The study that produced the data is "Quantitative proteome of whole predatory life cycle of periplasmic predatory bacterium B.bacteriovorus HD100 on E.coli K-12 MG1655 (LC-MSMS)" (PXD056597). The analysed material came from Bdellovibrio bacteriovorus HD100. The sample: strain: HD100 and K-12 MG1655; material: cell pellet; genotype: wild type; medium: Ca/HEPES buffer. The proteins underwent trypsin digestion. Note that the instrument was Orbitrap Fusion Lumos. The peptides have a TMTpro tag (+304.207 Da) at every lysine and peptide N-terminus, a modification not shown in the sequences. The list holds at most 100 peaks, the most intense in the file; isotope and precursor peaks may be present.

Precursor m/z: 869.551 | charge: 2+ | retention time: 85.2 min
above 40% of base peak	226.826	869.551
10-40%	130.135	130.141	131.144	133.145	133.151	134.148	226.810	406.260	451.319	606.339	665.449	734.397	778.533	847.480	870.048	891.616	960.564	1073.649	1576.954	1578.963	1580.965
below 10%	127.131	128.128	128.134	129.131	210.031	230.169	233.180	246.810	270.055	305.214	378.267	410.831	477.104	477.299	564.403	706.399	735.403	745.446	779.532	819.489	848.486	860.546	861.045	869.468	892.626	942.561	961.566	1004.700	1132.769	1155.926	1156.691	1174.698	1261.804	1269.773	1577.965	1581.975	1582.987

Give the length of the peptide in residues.
10 residues in total.

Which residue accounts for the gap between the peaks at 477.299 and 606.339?
A difference of 129.040 is observed; it matches glutamate (E), residue mass 129.043.

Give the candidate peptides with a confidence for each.
TAEQIILTLK [0.99]

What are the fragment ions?
451.319 is y1 | 564.403 is y2 | 665.449 is y3 | 778.533 is y4 | 891.616 is y5 | 1004.700 is y6 | 1132.769 is y7 | 1261.804 is y8 | 406.260 is b1 | 477.299 is b2 | 606.339 is b3 | 734.397 is b4 | 847.480 is b5 | 960.564 is b6 | 1073.649 is b7 | 1174.698 is b8 | 942.561 is b6-H2O | 1156.691 is b8-H2O | 1269.773 is b9-H2O | 378.267 is a1 | 706.399 is a4 | 819.489 is a5 | 860.546 is parent-H2O++ | 869.551 is parent++ | 305.214 is whole tag | 127.131 is tag reporter | 128.128 is tag reporter | 128.134 is tag reporter | 129.131 is tag reporter | 130.135 is tag reporter | 130.141 is tag reporter | 131.144 is tag reporter | 133.145 is tag reporter | 133.151 is tag reporter | 134.148 is tag reporter | 735.403 is b4 M+1 | 779.532 is y4 M+1 | 848.486 is b5 M+1 | 861.045 is parent-H2O++ M+1 | 870.048 is parent++ M+1 | 892.626 is y5 M+1 | 961.566 is b6 M+1

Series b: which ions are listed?
b1, b2, b3, b4, b5, b6, b7 and b8.